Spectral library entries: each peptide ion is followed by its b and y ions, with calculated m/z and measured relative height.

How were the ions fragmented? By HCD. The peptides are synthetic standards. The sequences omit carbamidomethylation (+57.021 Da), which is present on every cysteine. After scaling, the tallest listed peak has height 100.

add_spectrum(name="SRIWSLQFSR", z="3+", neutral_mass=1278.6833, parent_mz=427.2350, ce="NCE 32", mzs=np.array([175.119, 244.140, 262.151, 357.224, 409.219, 537.278, 543.304, 630.336, 650.362, 737.394, 743.420]), intensities=np.array([100, 15, 26, 8, 61, 97, 11, 69, 10, 8, 14]), annotation=["y1", "b2", "y2", "b3", "y3", "y4", "b4", "b5", "y5", "y6", "b6"])

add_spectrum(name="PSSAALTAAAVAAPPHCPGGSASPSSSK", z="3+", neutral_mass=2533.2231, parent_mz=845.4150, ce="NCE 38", mzs=np.array([147.113, 185.092, 234.145, 272.124, 321.177, 332.169, 343.161, 408.209, 414.198, 505.262, 527.282, 561.248, 592.294, 629.778, 663.331, 678.304, 726.830, 762.349, 770.404, 807.384, 841.441, 847.402, 864.406, 940.510, 961.458, 1121.489, 1258.548, 1355.601, 1452.654, 1523.691]), intensities=np.array([20, 48, 23, 34, 17, 9, 44, 13, 36, 73, 18, 4, 24, 13, 12, 16, 69, 4, 10, 11, 22, 5, 12, 4, 100, 24, 34, 23, 47, 6]), annotation=["y1", "b2", "y2", "b3", "y3", "y7++", "b4", "y4", "b5", "y5", "b6", "y12++", "y6", "y13++", "y7", "y14++", "y15++", "y16++", "b9", "y9", "b10", "y18++", "y10", "b11", "y11", "y12", "y13", "y14", "y15", "y16"])

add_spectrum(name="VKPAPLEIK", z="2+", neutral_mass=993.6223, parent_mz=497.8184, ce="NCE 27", mzs=np.array([147.113, 228.171, 260.197, 384.237, 448.284, 599.376, 670.413, 735.440, 767.466]), intensities=np.array([3, 27, 3, 23, 7, 10, 2, 1, 100]), annotation=["y1", "b2", "y2", "y7++", "y8++", "y5", "y6", "b7", "y7"])

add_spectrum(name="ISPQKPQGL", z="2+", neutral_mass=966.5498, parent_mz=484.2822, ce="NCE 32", mzs=np.array([132.102, 189.123, 201.123, 317.182, 335.698, 384.224, 414.235, 418.735, 427.740, 542.330, 670.388, 767.441, 779.441, 836.462, 854.473]), intensities=np.array([2, 4, 13, 1, 1, 100, 28, 1, 5, 19, 12, 26, 1, 1, 5]), annotation=["y1", "y2", "b2", "y3", "y6++", "y7++", "y4", "b8++", "y8++", "y5", "y6", "y7", "b7", "b8", "y8"])

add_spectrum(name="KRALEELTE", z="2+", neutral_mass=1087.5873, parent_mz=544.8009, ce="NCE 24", mzs=np.array([148.060, 249.108, 285.203, 362.192, 364.208, 420.751, 469.325, 471.274, 491.235, 598.367, 727.410, 840.494, 941.541, 960.500]), intensities=np.array([35, 72, 1, 6, 3, 29, 4, 100, 3, 8, 17, 58, 22, 3]), annotation=["y1", "y2", "b2", "y3", "b6++", "b7++", "b4", "b8++", "y4", "b5", "b6", "b7", "b8", "y8"])